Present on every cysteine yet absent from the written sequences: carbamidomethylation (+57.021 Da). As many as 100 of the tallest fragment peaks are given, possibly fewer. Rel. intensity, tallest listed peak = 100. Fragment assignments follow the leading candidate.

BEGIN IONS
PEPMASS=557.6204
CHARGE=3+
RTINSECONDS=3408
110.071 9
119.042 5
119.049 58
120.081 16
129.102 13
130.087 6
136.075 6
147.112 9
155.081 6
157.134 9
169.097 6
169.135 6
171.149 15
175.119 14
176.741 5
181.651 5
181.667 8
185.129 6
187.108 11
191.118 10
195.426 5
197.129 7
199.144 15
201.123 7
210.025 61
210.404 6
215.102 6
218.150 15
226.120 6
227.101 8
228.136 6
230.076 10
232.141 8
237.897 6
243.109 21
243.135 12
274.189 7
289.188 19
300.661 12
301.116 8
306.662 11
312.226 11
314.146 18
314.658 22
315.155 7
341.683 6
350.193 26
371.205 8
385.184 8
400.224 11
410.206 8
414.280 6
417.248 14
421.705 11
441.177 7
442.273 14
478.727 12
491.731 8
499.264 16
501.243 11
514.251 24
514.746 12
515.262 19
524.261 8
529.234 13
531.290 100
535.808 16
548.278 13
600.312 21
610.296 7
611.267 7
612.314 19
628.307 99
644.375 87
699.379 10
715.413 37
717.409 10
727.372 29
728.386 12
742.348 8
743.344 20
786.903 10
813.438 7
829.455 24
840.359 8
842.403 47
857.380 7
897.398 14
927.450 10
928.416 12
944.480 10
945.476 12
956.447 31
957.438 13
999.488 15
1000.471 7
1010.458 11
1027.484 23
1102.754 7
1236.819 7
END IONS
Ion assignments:
- 147.112: y1 +K
- 218.150: y2 +A
- 289.188: y3 +A
- 417.248: y4 +Q
- 531.290: y5 +N
- 644.375: y6 +L
- 715.413: y7 +A
- 829.455: y8 +N
- 944.480: y9 +D
- 215.102: b2 +VD
- 371.205: b3 +R
- 499.264: b4 +Q
- 628.307: b5 +E
- 314.658: b5²⁺
- 727.372: b6 +V
- 842.403: b7 +D
- 421.705: b7²⁺
- 956.447: b8 +N
- 478.727: b8²⁺
- 1027.484: b9 +A
- 514.251: b9²⁺
- 129.102: y1-H2O
- 130.087: y1-NH3
- 201.123: y2-NH3
- 400.224: y4-NH3
- 927.450: y9-NH3
- 610.296: b5-H2O
- 1010.458: b9-NH3
- 187.108: a2
- 600.312: a5
- 699.379: a6
- 999.488: a9
- 157.134: AL-CO internal
- 185.129: AL internal
- 228.136: LN internal
- 230.076: DN internal
- 243.109: NQ internal
- 301.116: DNA internal
- 314.146: NQA internal
- 385.184: NQAA internal
Match: VDRQEVDNALNQAAK (0.99)
PTMs: none
Elemental formula: C68H115N23O26
Precursor error: +0.6 ppm
Explained intensity: 55%
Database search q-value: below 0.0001
Protein: Nucleotide-binding protein Rv0566c (Rv0566c, P9WFK9)
Organism: Mycobacterium tuberculosis
Precursor neutral mass: 1669.839 Da
Residues the ladder does not order: V1-D2

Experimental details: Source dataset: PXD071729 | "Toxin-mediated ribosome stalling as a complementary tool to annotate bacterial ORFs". The biological source of the sample is Mycobacterium tuberculosis H37Rv. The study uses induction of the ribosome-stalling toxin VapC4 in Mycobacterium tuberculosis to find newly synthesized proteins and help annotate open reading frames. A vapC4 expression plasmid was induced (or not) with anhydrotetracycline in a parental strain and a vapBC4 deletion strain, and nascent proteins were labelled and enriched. The peptides result from digestion with trypsin. Data were collected on Orbitrap Eclipse.